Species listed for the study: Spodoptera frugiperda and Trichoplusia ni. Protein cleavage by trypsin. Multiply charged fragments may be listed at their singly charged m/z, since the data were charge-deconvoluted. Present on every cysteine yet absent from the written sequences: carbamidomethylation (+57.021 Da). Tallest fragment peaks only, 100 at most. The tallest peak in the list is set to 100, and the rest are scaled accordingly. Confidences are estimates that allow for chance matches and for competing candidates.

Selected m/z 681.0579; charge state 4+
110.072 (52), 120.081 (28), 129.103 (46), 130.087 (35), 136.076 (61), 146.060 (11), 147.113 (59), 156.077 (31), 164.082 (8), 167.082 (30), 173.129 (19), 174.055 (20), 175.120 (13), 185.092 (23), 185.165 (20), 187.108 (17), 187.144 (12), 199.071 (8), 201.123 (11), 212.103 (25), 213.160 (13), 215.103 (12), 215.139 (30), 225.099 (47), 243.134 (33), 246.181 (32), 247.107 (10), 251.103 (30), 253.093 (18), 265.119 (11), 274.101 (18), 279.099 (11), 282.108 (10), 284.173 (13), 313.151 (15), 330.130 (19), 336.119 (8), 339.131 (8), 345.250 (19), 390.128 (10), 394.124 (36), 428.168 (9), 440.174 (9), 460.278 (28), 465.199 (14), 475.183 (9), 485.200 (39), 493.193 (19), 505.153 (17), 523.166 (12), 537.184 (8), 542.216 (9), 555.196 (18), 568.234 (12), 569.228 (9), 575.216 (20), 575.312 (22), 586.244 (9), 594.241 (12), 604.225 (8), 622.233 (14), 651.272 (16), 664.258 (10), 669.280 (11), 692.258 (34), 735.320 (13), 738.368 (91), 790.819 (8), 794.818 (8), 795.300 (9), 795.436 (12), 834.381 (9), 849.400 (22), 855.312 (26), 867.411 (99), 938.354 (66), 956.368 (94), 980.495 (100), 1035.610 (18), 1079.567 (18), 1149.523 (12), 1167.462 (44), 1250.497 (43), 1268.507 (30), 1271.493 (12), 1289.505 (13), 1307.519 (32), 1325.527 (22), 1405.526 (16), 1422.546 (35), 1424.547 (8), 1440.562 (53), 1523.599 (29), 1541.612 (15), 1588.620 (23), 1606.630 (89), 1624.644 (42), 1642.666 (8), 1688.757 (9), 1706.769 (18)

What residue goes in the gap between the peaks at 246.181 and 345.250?
The residue mass of valine (V) is 99.068, which matches the gap of 99.069.

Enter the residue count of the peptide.
24 amino acid residues.

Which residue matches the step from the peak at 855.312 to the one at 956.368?
A residue mass of 101.048, that of threonine (T), matches the observed gap of 101.056.

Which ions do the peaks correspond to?
147.113,y1 +K
246.181,y2 +V
345.250,y3 +V
173.129,y3++
460.278,y4 +D
738.368,y6 +YD
867.411,y7 +E
980.495,y8 +L
1079.567,y9 +V
253.093,b2 +N(deam)H
555.196,b5 +CAA
692.258,b6 +H
855.312,b7 +Y
428.168,b7++
956.368,b8 +T
1167.462,b10 +PN
1268.507,b11 +T
1325.527,b12 +G
1440.562,b13 +D
1541.612,b14 +T
1642.666,b15 +T
129.103,y1-H2O
130.087,y1-NH3
849.400,y7-H2O
537.184,b5-H2O
938.354,b8-H2O
1250.497,b11-H2O
1307.519,b12-H2O
1422.546,b13-H2O
1523.599,b14-H2O
1624.644,b15-H2O
225.099,a2
664.258,a6
185.165,int(VL-CO)
187.108,int(DV-CO)
201.123,int(TV)
212.103,int(PN)
213.160,int(VL)
215.103,int(DV)
215.139,int(LE-CO)
243.134,int(LE)
247.107,int(YT-H2O)
251.103,int(YD-CO)
265.119,int(YT)
279.099,int(YD)
313.151,int(TPN)
330.130,int(DDV)
394.124,int(YDD)
440.174,int(HCAA)
485.200,int(PNTGD)
493.193,int(YDDV)
523.166,int(EYDD)
586.244,int(PNTGDT)
110.072,immonium H
136.076,immonium Y

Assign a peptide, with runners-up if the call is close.
N(deam)HCAAHYTPNTGDTTVLEYDDVVK
Confidence: very strong, 99%
Lower-ranked matches: none in contention